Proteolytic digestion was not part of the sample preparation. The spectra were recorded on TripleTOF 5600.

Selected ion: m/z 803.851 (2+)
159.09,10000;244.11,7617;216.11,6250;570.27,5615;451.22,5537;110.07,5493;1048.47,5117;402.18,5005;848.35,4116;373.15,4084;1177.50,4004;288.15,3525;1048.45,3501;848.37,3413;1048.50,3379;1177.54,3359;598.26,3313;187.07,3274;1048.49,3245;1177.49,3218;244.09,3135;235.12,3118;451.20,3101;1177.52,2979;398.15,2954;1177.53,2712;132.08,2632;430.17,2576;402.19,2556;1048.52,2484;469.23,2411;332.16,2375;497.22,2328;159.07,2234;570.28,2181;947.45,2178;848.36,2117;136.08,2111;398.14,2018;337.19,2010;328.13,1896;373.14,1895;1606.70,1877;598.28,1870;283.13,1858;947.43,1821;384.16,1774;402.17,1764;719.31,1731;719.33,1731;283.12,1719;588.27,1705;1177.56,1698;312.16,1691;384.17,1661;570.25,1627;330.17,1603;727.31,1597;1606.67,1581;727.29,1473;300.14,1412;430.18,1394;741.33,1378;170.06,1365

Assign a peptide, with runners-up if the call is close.
* GEGWETVEMHPAYT 0.99

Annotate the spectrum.
159.09: Imm-W, 570.27: y5-H2O, 451.22: y4, 110.07: Imm-H, 1048.47: y9, 402.18: a4, 187.07: b2, 244.09: b3, 1177.52: y10, 398.15: internal EMH, 430.17: b4, 332.16: internal PAY, 497.22: internal VEMH, 159.07: a2, 848.36: y7, 136.08: Imm-Y, 373.14: internal EGW, 283.13: y2, 947.43: y8, 719.31: y6, 588.27: y5, 312.16: internal ETV-H2O, 330.17: internal ETV, 1606.67: prec